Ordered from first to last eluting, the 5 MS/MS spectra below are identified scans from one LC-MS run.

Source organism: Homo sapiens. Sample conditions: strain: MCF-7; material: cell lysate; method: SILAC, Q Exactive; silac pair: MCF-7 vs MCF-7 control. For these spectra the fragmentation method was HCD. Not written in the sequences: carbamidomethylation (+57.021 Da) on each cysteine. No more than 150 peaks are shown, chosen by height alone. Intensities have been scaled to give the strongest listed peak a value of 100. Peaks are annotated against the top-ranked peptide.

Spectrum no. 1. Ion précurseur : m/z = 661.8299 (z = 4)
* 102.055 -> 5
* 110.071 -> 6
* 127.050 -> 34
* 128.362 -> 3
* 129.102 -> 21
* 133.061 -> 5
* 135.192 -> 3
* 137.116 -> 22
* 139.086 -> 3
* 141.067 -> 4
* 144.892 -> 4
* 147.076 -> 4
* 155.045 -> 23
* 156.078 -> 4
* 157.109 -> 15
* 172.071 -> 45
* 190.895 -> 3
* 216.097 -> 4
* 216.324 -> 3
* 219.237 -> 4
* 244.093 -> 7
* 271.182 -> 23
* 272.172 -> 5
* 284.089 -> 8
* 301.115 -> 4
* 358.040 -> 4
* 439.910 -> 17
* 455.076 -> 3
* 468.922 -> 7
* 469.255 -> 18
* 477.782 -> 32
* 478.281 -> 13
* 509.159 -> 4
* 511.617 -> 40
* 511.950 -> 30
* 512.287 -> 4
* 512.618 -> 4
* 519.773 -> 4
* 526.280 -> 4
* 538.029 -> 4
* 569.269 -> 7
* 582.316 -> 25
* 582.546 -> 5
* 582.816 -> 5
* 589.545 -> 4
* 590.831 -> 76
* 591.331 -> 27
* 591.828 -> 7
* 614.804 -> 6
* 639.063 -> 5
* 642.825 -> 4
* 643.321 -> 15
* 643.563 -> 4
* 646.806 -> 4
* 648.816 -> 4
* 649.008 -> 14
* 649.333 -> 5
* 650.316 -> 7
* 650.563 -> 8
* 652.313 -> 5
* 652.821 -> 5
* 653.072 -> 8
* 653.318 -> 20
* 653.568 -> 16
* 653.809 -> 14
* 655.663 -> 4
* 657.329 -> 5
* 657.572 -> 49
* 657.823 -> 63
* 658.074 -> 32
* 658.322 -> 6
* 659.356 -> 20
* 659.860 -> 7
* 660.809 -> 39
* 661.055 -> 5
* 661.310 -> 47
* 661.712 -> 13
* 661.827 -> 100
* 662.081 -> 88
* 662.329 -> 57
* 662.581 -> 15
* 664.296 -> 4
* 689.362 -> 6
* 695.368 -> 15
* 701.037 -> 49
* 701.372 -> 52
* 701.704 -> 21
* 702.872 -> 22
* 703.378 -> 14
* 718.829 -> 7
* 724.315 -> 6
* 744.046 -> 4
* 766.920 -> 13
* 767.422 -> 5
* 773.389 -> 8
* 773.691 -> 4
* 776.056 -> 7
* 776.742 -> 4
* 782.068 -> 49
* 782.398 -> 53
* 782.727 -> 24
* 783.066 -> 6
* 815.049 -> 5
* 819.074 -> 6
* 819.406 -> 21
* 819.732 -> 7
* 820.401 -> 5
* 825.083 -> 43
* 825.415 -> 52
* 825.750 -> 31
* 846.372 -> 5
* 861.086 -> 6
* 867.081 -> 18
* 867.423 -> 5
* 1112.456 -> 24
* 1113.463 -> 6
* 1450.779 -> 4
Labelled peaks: 272.172 [y2 +PR]; 271.182 [y4^2+ +LR]; 477.782 [y7^2+ +QRE]; 590.831 [y9^2+ +PE]; 659.356 [y10^2+ +H]; 439.910 [y10^3+]; 702.872 [y11^2+ +S]; 468.922 [y11^3+]; 766.920 [y12^2+ +K]; 511.617 [y12^3+]; 701.037 [y17^3+]; 744.046 [y18^3+ +E]; 782.068 [y19^3+ +N]; 825.083 [y20^3+ +E]; 172.071 [b2 +GN]; 301.115 [b3 +E]; 1112.456 [b10]; 664.296 [b12^2+ +KS]; 157.109 [y1-H2O]; 582.316 [y9-NH3^2+]; 155.045 [b2-NH3]; 284.089 [b3-NH3]; 724.315 [b13-NH3^2+]; 657.329 [precursor-H2O^4+]; 657.572 [precursor-NH3^4+]; 661.827 [precursor^4+]; 216.097 [int. NE-CO]; 244.093 [int. NE]; 569.269 [int. PREAD]; 102.055 [immonium E]; 110.071 [immonium H]; 478.281 [y7^2+ M+1]; 511.950 [y12^3+ M+1]; 512.287 [y12^3+ M+2]; 512.618 [y12^3+ M+3]; 582.816 [y9-NH3^2+ M+1]; 591.331 [y9^2+ M+1]; 591.828 [y9^2+ M+2]; 657.823 [precursor-NH3^4+ M+1]; 658.074 [precursor-NH3^4+ M+2]; 658.322 [precursor-NH3^4+ M+3]; 659.860 [y10^2+ M+1]; 662.081 [precursor^4+ M+1]; 662.329 [precursor^4+ M+2]; 662.581 [precursor^4+ M+3]; 701.372 [y17^3+ M+1]; 701.704 [y17^3+ M+2]; 703.378 [y11^2+ M+1]; 767.422 [y12^2+ M+1]; 782.398 [y19^3+ M+1]; 782.727 [y19^3+ M+2]; 783.066 [y19^3+ M+3]; 825.415 [y20^3+ M+1]; 825.750 [y20^3+ M+2]; 1113.463 [b10 M+1]
What it could be: {"GNENEPREADKSHPEQRELRPR": 0.99}

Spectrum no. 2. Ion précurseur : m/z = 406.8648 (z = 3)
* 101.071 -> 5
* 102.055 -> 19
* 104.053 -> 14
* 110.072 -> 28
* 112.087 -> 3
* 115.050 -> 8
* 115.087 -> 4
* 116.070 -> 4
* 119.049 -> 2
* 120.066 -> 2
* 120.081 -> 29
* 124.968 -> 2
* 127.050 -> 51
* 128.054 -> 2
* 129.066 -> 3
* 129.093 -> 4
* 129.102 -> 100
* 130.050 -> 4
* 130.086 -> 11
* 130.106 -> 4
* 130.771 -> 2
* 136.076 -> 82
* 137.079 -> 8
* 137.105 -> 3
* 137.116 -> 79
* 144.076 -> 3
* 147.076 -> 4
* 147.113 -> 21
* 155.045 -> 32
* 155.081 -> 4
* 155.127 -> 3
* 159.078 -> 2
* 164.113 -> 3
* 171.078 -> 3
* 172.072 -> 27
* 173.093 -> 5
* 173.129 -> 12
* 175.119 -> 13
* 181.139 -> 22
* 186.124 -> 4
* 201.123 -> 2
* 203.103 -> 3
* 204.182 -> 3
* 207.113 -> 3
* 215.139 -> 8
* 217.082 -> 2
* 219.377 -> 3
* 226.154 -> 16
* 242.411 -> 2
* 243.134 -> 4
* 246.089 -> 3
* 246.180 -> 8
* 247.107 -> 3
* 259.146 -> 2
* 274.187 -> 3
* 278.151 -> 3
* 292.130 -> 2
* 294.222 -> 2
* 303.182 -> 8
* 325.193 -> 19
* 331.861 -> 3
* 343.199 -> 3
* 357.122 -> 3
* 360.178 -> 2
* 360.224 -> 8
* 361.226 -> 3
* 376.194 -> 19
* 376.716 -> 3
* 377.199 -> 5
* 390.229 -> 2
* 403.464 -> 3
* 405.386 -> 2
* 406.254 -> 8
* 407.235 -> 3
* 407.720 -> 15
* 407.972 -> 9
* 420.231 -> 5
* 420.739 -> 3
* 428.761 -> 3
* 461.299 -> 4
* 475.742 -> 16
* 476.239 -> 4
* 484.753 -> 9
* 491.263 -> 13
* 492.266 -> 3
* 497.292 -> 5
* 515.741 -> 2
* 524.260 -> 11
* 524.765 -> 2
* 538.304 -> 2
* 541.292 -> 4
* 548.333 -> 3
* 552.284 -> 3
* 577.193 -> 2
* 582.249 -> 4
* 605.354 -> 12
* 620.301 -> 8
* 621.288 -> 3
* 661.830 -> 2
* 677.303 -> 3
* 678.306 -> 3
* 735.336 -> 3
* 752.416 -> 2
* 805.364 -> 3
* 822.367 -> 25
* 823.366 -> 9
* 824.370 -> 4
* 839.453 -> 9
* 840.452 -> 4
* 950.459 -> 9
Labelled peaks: 147.113 [y1 +K]; 246.180 [y2 +V]; 360.224 [y3 +N]; 491.263 [y4 +M]; 620.301 [y5 +E]; 735.336 [y6 +D]; 822.367 [y7 +S]; 950.459 [y8 +K]; 524.260 [y9^2+ +P]; 172.072 [b2 +GN]; 129.102 [y1-H2O]; 130.086 [y1-NH3]; 343.199 [y3-NH3]; 515.741 [y9-NH3^2+]; 155.045 [b2-NH3]; 582.249 [b6-NH3]; 144.076 [a2]; 102.055 [immonium E]; 104.053 [immonium M]; 130.106 [y1-H2O M+1]; 361.226 [y3 M+1]; 492.266 [y4 M+1]; 524.765 [y9^2+ M+1]; 823.366 [y7 M+1]; 824.370 [y7 M+2]
What it could be: {"GNPKSDEMNVK": 0.99}

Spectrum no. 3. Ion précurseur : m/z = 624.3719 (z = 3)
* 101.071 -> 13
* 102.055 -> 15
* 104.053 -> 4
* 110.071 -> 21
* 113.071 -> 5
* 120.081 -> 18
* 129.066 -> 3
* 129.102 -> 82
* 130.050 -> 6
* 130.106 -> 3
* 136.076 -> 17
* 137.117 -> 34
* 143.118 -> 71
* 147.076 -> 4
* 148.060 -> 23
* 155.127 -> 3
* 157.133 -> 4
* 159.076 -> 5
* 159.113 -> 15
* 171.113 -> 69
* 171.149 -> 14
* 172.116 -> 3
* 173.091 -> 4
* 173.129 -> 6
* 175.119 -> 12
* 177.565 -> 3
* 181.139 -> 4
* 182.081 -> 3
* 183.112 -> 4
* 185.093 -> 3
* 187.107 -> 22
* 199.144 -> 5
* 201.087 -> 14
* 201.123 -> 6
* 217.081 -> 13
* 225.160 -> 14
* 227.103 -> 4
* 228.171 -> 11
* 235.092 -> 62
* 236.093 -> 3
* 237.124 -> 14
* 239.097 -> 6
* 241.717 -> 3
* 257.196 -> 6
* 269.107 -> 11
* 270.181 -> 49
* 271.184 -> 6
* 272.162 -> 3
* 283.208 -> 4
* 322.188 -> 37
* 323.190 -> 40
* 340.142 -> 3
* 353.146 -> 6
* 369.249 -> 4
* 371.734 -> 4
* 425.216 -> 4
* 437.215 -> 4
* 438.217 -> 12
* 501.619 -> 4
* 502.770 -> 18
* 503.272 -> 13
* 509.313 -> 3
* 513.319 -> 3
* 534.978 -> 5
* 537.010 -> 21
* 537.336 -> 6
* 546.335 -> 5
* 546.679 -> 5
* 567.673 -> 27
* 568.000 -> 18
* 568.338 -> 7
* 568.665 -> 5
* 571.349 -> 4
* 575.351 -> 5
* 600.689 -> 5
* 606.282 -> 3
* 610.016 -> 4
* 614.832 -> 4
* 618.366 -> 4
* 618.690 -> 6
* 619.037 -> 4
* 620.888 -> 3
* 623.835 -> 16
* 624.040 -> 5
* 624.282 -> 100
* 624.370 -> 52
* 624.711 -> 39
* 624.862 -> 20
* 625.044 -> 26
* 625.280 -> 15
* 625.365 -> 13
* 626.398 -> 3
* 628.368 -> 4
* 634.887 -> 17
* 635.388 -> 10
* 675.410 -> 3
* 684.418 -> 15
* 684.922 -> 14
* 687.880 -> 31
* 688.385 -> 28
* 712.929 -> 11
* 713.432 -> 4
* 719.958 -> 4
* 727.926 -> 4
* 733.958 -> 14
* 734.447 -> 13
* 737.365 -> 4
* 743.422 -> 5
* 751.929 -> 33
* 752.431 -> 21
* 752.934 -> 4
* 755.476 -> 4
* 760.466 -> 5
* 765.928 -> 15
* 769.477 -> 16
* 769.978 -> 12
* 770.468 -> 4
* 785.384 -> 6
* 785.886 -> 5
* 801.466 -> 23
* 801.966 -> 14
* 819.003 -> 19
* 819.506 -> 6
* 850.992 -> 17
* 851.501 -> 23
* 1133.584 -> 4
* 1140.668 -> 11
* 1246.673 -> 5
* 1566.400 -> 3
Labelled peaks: 148.060 [y1 +E]; 235.092 [y2 +S]; 575.351 [y5 +KLV]; 502.770 [y9^2+]; 1133.584 [y10 +E]; 1246.673 [y11 +I]; 687.880 [y12^2+ +K]; 751.929 [y13^2+ +K]; 801.466 [y14^2+ +V]; 850.992 [y15^2+ +V]; 600.689 [y16^3+ +V]; 171.113 [b2 +AV]; 270.181 [b3 +V]; 369.249 [b4 +V]; 712.929 [b13^2+]; 769.477 [b14^2+ +L]; 819.003 [b15^2+ +V]; 130.050 [y1-H2O]; 217.081 [y2-H2O]; 614.832 [y11-H2O^2+]; 743.422 [y13-NH3^2+]; 760.466 [b14-H2O^2+]; 143.118 [a2]; 618.366 [precursor-H2O^3+]; 618.690 [precursor-NH3^3+]; 624.370 [precursor^3+]; 102.055 [immonium E]; 172.116 [b2 M+1]; 236.093 [y2 M+1]; 271.184 [b3 M+1]; 503.272 [y9^2+ M+1]; 688.385 [y12^2+ M+1]; 713.432 [b13^2+ M+1]; 752.431 [y13^2+ M+1]; 752.934 [y13^2+ M+2]; 769.978 [b14^2+ M+1]; 801.966 [y14^2+ M+1]; 819.506 [b15^2+ M+1]; 851.501 [y15^2+ M+1]
What it could be: {"AVVVKKIETRDGKLVSE": 0.99}

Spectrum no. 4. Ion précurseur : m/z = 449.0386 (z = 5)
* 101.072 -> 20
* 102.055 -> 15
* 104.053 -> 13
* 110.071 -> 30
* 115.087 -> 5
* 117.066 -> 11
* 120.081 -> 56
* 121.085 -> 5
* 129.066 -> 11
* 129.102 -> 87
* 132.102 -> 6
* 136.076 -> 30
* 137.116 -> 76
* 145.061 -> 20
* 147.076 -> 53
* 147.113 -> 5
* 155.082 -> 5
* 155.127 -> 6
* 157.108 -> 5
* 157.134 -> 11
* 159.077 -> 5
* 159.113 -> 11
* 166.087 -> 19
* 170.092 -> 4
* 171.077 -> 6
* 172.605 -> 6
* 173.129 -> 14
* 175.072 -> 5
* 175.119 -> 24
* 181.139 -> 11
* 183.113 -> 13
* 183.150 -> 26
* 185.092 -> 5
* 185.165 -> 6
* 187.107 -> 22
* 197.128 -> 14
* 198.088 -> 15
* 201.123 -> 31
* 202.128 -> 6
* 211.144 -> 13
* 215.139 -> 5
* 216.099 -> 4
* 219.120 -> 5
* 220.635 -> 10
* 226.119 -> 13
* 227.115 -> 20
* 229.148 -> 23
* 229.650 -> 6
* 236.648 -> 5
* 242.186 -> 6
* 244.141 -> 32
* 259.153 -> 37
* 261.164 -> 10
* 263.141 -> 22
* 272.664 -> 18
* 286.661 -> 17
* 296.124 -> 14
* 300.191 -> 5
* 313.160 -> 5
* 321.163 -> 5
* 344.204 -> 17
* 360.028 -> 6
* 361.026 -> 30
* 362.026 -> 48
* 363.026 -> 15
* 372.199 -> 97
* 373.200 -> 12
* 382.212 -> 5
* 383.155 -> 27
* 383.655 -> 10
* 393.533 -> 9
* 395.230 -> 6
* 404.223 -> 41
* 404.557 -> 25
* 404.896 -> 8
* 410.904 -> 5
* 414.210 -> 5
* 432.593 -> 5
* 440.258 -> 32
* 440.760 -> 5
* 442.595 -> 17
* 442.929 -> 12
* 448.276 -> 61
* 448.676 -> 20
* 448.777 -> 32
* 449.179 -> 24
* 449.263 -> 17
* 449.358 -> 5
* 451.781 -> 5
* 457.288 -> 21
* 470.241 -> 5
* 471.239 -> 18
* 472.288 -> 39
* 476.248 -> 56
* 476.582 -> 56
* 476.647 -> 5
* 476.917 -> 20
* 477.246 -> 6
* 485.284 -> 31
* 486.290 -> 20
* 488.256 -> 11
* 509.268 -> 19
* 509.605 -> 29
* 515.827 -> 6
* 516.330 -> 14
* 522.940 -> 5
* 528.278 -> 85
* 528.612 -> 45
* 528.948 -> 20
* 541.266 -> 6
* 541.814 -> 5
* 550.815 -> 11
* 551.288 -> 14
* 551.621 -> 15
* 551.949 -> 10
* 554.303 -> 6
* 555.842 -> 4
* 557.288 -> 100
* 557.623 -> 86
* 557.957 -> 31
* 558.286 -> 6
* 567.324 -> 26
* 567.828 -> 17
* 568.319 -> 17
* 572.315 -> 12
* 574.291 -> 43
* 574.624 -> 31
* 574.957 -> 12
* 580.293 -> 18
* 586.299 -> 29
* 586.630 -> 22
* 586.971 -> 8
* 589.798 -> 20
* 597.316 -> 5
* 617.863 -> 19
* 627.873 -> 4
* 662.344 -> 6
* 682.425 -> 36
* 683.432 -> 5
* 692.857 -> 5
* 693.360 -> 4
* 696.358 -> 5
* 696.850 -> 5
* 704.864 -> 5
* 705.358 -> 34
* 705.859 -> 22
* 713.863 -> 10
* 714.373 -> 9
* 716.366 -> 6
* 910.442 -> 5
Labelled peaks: 175.119 [y1 +R]; 259.153 [y3^2+ +RW]; 471.239 [y7^2+]; 404.223 [y9^3+ +IR]; 713.863 [y11^2+ +SE]; 476.248 [y11^3+]; 509.268 [y12^3+ +V]; 528.278 [y13^3+ +G]; 557.288 [y14^3+ +S]; 586.299 [y15^3+ +S]; 244.141 [b2 +SR]; 372.199 [b3 +Q]; 485.284 [b4 +L]; 572.315 [b5 +S]; 286.661 [b5^2+]; 716.366 [b7 +SG]; 157.108 [y1-H2O]; 597.316 [y9-NH3^2+]; 704.864 [y11-H2O^2+]; 705.358 [y11-NH3^2+]; 227.115 [b2-NH3]; 554.303 [b5-H2O]; 344.204 [a3]; 457.288 [a4]; 101.072 [immonium Q]; 102.055 [immonium E]; 110.071 [immonium H]; 373.200 [b3 M+1]; 404.557 [y9^3+ M+1]; 404.896 [y9^3+ M+2]; 476.582 [y11^3+ M+1]; 476.917 [y11^3+ M+2]; 486.290 [b4 M+1]; 509.605 [y12^3+ M+1]; 528.612 [y13^3+ M+1]; 528.948 [y13^3+ M+2]; 557.623 [y14^3+ M+1]; 557.957 [y14^3+ M+2]; 586.630 [y15^3+ M+1]; 705.859 [y11-NH3^2+ M+1]
What it could be: {"SRQLSSGVSEIRHTADRWR": 0.99}

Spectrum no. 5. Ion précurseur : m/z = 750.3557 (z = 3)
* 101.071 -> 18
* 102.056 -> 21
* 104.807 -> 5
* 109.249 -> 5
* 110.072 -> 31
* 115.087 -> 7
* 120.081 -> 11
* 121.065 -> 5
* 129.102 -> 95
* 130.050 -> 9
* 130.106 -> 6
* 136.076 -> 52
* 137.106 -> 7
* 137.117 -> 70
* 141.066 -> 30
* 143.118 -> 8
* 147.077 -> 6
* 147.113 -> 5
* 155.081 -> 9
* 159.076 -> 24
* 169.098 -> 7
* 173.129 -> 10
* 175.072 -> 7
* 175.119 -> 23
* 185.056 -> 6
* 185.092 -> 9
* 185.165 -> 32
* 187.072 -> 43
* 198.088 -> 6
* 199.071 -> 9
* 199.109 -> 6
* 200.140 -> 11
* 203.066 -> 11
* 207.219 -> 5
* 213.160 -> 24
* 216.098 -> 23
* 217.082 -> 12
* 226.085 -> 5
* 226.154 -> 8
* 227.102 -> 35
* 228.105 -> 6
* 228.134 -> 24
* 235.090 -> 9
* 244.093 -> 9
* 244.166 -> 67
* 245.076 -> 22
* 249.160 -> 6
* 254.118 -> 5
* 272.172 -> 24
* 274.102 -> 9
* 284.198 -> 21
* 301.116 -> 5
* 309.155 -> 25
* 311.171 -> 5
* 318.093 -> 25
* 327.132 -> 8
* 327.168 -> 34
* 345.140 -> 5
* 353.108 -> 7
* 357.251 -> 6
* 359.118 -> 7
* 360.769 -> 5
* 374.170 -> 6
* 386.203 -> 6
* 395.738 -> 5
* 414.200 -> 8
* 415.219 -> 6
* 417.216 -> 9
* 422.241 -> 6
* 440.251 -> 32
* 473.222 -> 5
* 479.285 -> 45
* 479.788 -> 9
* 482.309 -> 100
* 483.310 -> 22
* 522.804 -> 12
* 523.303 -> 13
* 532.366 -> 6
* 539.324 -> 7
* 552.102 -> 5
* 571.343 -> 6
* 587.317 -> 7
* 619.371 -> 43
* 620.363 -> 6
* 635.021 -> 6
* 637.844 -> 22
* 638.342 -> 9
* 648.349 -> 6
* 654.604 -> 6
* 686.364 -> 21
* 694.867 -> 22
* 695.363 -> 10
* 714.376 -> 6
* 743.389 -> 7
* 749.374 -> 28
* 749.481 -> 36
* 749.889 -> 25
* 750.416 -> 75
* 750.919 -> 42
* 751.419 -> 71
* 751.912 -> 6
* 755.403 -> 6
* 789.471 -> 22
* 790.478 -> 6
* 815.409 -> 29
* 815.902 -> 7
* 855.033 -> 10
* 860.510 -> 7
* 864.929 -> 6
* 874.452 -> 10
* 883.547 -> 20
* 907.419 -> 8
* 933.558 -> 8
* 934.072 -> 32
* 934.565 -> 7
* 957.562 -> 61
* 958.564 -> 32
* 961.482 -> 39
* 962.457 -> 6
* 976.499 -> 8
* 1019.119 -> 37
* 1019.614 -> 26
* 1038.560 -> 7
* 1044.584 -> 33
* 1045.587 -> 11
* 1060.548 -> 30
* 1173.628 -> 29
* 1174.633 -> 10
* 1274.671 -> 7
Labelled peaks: 175.119 [y1 +R]; 272.172 [y2 +P]; 482.309 [y4 +PL]; 619.371 [y5 +H]; 789.471 [y7 +GL]; 860.510 [y8 +A]; 957.562 [y9 +P]; 479.285 [y9^2+]; 1044.584 [y10 +S]; 522.804 [y10^2+]; 1173.628 [y11 +E]; 587.317 [y11^2+]; 1274.671 [y12 +T]; 637.844 [y12^2+]; 694.867 [y13^2+ +N]; 187.072 [b2 +AD]; 274.102 [b3 +S]; 422.241 [y8-NH3^2+]; 159.076 [a2]; 318.093 [int. DSD]; 327.132 [int. NTE-H2O]; 345.140 [int. NTE]; 359.118 [int. DEN]; 102.056 [immonium E]; 110.072 [immonium H]; 479.788 [y9^2+ M+1]; 483.310 [y4 M+1]; 523.303 [y10^2+ M+1]; 638.342 [y12^2+ M+1]; 695.363 [y13^2+ M+1]; 790.478 [y7 M+1]; 958.564 [y9 M+1]; 1045.587 [y10 M+1]; 1174.633 [y11 M+1]
What it could be: {"ADSDDENLNTESPAGLHPLPR as its M+1 isotope": 0.90}